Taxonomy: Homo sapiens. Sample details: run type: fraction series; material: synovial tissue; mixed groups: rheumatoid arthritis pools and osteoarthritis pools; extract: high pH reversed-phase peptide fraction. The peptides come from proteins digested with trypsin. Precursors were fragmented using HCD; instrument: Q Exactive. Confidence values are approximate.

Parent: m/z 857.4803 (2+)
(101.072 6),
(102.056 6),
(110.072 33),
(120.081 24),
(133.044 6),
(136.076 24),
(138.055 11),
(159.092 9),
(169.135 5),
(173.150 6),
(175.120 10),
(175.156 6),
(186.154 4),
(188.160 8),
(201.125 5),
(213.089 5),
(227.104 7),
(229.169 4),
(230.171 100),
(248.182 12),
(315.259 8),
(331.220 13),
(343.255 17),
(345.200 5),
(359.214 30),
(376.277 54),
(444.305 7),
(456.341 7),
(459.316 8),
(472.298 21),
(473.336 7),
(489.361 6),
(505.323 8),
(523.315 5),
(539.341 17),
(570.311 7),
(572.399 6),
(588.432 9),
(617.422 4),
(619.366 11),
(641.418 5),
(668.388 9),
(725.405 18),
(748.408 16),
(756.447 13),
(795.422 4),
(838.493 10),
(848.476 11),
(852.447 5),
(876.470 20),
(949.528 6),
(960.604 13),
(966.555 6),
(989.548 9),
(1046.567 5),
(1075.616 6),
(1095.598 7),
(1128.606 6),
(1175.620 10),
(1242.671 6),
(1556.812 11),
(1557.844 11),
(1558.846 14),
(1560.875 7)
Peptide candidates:
* (tmt)-ELFEQLGEYK(tmt), 0.99
Monoisotopic mass: 1712.9391 Da; Precursor mass error: +4.1 ppm; Intensity explained: 58%; Bonds covered: 9 of 9; Protein's organism: Homo sapiens; Observed mass: 1712.946 Da; Cleavage: one end was not made by the enzyme
Peak assignments: 101.072: imm Q, 102.056: imm E, 120.081: imm F, 136.076: imm Y, 230.171: whole tag, 331.220: a(1), 359.214: b(1), 376.277: y(1), 444.305: a(2), 472.298: b(2), 539.341: y(2), 619.366: b(3), 668.388: y(3), 725.405: y(4), 748.408: b(4), 838.493: y(5), 848.476: precursor-H2O^2, 876.470: b(5), 949.528: y(6)-NH3, 966.555: y(6), 989.548: b(6), 1046.567: b(7), 1095.598: y(7), 1175.620: b(8), 1242.671: y(8)